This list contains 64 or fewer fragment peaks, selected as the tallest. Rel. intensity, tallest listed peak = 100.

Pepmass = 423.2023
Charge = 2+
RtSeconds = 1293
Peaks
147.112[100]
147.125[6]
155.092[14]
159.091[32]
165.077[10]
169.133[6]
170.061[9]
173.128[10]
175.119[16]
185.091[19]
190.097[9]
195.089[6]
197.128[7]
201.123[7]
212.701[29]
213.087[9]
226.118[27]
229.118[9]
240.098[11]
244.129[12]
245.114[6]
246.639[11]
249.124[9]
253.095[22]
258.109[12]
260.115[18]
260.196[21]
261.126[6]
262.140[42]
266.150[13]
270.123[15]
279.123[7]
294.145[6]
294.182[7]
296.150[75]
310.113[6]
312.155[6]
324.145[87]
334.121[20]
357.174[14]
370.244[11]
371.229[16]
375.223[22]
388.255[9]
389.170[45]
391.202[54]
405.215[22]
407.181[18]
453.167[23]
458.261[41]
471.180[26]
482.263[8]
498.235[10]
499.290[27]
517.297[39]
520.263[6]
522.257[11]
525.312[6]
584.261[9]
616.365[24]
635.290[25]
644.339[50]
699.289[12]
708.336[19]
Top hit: VMHCLDK - medium
Precursor neutral mass: 844.390 Da
Peak labels: 147.112 y1; 262.140 y2; 375.223 y3; 471.180 b4; 584.261 b5; 699.289 b6; 244.129 y2-H2O; 245.114 y2-NH3; 453.167 b4-H2O

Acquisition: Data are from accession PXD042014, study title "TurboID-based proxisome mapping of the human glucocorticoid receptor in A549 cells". The origin of the sample is Homo sapiens. The sample: strain: A549; material: cells; extract: streptavidin pull-down of biotinylated proteins. enzyme=trypsin. Instrument = Q Exactive HF; fragmentation = HCD.